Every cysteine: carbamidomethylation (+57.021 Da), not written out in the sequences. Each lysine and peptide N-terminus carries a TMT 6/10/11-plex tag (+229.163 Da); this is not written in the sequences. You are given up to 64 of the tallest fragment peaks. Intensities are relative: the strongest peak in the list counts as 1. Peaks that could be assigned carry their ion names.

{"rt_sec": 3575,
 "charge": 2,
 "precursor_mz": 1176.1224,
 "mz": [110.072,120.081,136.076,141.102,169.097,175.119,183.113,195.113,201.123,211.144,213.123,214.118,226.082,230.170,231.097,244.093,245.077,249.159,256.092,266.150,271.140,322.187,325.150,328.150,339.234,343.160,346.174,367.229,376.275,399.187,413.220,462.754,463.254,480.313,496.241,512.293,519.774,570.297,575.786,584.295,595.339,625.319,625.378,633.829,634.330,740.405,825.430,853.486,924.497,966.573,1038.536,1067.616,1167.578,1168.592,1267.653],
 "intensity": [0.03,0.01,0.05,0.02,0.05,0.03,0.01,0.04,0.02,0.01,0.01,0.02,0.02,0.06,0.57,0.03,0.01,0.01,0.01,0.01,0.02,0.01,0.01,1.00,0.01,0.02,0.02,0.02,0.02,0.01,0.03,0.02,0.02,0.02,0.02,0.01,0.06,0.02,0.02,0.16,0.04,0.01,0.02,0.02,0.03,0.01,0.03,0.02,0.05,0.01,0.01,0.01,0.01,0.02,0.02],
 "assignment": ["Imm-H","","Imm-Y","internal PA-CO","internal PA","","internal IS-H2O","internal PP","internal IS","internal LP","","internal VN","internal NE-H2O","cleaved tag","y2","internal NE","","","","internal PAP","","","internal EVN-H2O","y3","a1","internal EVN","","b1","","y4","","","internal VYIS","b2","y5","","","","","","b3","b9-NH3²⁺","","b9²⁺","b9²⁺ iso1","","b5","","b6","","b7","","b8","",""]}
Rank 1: HLDTEVNEVYISLLPAPPD [99%]
Formula: C104[13C]4H168N23[15N]O34; Calculated monoisotopic mass: 2350.2259 Da; Share of listed intensity explained: 79%; Bond coverage: 12 of 18; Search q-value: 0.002; From protein: Heat shock protein beta-2 (Hspb2, Q99PR8); Observed mass: 2350.230 Da; Order not fixed by the main ion series: T4-E5, Y10-L14, P18-D19

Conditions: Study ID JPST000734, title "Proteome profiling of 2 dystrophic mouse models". Organism(s): Mus musculus. For digestion, trypsin was used. The peptide ions were fragmented by HCD; the mass spectrometer was Q Exactive.